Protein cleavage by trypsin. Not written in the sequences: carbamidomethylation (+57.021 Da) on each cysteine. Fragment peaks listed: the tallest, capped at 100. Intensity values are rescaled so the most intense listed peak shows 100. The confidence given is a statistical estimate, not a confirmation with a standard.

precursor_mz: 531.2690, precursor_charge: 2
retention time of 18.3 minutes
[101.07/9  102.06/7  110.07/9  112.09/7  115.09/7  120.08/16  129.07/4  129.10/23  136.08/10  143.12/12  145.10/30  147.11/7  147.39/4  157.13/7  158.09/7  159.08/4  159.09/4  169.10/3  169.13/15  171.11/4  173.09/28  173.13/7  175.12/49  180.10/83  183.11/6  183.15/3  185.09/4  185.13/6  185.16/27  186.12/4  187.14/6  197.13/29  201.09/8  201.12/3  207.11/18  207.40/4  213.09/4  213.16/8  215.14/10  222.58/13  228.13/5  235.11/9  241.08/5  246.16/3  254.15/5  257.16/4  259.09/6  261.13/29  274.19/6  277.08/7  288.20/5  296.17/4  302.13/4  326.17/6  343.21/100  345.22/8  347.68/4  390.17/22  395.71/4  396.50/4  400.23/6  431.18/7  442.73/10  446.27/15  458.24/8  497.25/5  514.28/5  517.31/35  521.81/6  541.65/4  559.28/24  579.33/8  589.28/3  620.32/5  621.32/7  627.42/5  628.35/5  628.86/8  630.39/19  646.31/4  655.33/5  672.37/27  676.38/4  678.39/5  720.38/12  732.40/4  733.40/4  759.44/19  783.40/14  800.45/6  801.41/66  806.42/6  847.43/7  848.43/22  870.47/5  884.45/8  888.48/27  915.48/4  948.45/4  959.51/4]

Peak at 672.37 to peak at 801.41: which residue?
Gap of 129.04 observed, consistent with residue mass 129.04 for glutamate (E).

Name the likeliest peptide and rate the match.
LM[+15.9949]ELTDPAR
P(correct): 99%

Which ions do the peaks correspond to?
{"175.12": "y1+", "246.16": "y2+", "343.21": "y3+", "458.24": "y4+", "559.28": "y5+", "672.37": "y6+", "801.41": "y7+", "948.45": "y8+", "261.13": "b2+", "390.17": "b3+", "158.09": "y1-NH3+", "783.40": "y7-H2O+", "884.45": "y8-CH4SO+", "197.13": "b2-CH4SO+", "326.17": "b3-CH4SO+", "655.33": "b6-CH4SO+", "102.06": "Imm-E", "112.09": "Imm-R-NH3"}

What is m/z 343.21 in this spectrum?
m/z 343.21 corresponds to y3+, i.e. the last 3 residues (PAR), charge 1+.